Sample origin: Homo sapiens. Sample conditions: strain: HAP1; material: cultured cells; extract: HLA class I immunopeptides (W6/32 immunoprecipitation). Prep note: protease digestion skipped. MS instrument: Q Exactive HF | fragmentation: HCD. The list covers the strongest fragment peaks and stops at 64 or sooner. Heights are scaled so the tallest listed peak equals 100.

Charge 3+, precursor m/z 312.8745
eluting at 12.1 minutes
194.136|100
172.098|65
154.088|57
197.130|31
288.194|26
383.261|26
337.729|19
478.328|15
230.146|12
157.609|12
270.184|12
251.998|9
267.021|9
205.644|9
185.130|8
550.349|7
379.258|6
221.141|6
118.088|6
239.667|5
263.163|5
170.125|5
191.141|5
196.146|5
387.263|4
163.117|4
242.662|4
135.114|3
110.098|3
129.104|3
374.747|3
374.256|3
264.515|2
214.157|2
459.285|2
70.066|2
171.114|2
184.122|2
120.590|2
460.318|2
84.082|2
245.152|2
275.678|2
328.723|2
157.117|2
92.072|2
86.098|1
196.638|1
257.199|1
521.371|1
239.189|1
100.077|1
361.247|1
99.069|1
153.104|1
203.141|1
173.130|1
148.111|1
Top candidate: AVPGKPRLV
How sure: 0.40
Alternatives: something unlisted [0.60]
Assignments: y3 2+ 194.136, b6 550.349, y1 118.088, y3 387.263, y4 2+ 242.662, Imm-P 70.066, b2 171.114, Imm-K-NH3 84.082, b6 2+ 275.678, Imm-L/I 86.098, y1-H2O 100.077, b2-H2O 153.104